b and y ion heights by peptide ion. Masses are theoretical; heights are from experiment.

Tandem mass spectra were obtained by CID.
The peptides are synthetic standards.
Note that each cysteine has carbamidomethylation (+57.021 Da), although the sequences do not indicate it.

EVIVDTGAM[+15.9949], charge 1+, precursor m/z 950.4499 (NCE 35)
    (294.112, 20) [y3]
    (342.202, 30) [b3]
    (395.159, 290) [y4]
    (441.271, 40) [b4]
    (510.186, 410) [y5]
    (556.298, 60) [b5]
    (609.255, 380) [y6]
    (657.345, 250) [b6]
    (714.367, 220) [b7]
    (722.339, 250) [y7]
    (785.404, 999) [b8]

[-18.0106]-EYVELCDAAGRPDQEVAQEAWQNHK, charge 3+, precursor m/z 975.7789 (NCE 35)
    (284.172, 20) [y2]
    (356.680, 20) [y5++]
    (374.171, 140) [b3]
    (392.198, 20) [y6++]
    (398.215, 80) [y3]
    (456.720, 30) [y7++]
    (503.214, 270) [b4]
    (520.749, 20) [y8++]
    (526.273, 70) [y4]
    (556.268, 90) [y9++]
    (605.802, 70) [y10++]
    (616.298, 190) [b5]
    (623.780, 30) [b11++]
    (670.323, 30) [y11++]
    (672.306, 10) [b12++]
    (712.353, 300) [y5]
    (729.820, 20) [b13++]
    (734.352, 130) [y12++]
    (776.328, 60) [b6]
    (783.390, 360) [y6]
    (791.866, 20) [y13++]
    (793.849, 30) [b14++]
    (840.392, 310) [y14++]
    (858.370, 140) [b15++]
    (891.355, 90) [b7]
    (907.904, 40) [b16++]
    (912.432, 290) [y7]
    (918.443, 130) [y15++]
    (943.423, 220) [b17++]
    (946.954, 619) [y16++]
    (962.392, 60) [b8]
    (982.472, 100) [y17++]
    (1007.452, 20) [b18++]
    (1017.991, 410) [y18++]
    (1033.430, 50) [b9]
    (1040.491, 180) [y8]
    (1071.974, 280) [b19++]
    (1075.504, 539) [y19++]
    (1090.451, 30) [b10]
    (1107.492, 30) [b20++]
    (1111.528, 460) [y9]
    (1155.519, 999) [y20++]
    (1200.532, 90) [b21++]
    (1210.596, 200) [y10]
    (1212.062, 290) [y21++]
    (1246.552, 629) [b11]
    (1264.561, 20) [b22++]
    (1276.583, 210) [y22++]
    (1321.582, 80) [b23++]
    (1339.639, 40) [y11]
    (1343.605, 10) [b12]
    (1390.112, 130) [b24++]
    (1407.649, 10) [y24++]
    (1458.632, 140) [b13]
    (1467.698, 60) [y12]
    (1586.690, 50) [b14]
    (1679.777, 50) [y14]
    (1715.733, 80) [b15]
    (1814.801, 90) [b16]
    (1885.839, 40) [b17]

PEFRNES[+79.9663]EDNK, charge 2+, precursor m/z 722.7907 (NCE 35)
    (261.156, 20) [y2]
    (609.743, 30) [y9++]
    (674.264, 999) [y10++]
    (773.358, 10) [b6]
    (1184.426, 20) [b9]

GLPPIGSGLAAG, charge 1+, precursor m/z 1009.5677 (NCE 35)
    (622.356, 30) [b7]
    (679.377, 10) [b8]
    (742.409, 20) [y9]
    (792.461, 160) [b9]
    (839.462, 999) [y10]
    (863.499, 250) [b10]
    (934.536, 350) [b11]
    (952.546, 10) [y11]

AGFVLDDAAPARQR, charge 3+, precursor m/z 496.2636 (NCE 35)
    (276.134, 160) [b3]
    (314.188, 70) [y5++]
    (349.706, 60) [y6++]
    (375.203, 180) [b4]
    (385.225, 140) [y7++]
    (442.738, 160) [y8++]
    (488.287, 130) [b5]
    (500.252, 10) [y9++]
    (556.794, 999) [y10++]
    (603.314, 20) [b6]
    (606.328, 509) [y11++]
    (627.369, 10) [y5]
    (679.862, 190) [y12++]
    (708.373, 100) [y13++]
    (718.341, 20) [b7]
    (789.378, 10) [b8]

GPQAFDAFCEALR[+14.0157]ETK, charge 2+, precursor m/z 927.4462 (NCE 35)
    (283.140, 30) [b3]
    (354.177, 90) [b4]
    (377.203, 20) [y3]
    (501.246, 80) [b5]
    (510.761, 10) [y8++]
    (547.320, 140) [y4]
    (584.295, 30) [y9++]
    (616.273, 160) [b6]
    (619.814, 60) [y10++]
    (660.404, 80) [y5]
    (677.327, 30) [y11++]
    (687.310, 90) [b7]
    (731.441, 210) [y6]
    (739.348, 90) [b13++]
    (750.861, 150) [y12++]
    (786.380, 210) [y13++]
    (803.870, 90) [b14++]
    (834.378, 100) [b8]
    (850.409, 110) [y14++]
    (854.393, 180) [b15++]
    (860.484, 200) [y7]
    (898.935, 260) [y15++]
    (994.409, 50) [b9]
    (1020.514, 440) [y8]
    (1123.451, 60) [b10]
    (1167.583, 430) [y9]
    (1194.488, 50) [b11]
    (1238.620, 999) [y10]
    (1307.573, 50) [b12]
    (1353.647, 490) [y11]
    (1477.689, 100) [b13]
    (1500.715, 210) [y12]
    (1571.752, 230) [y13]
    (1606.732, 200) [b14]
    (1699.811, 30) [y14]
    (1707.780, 40) [b15]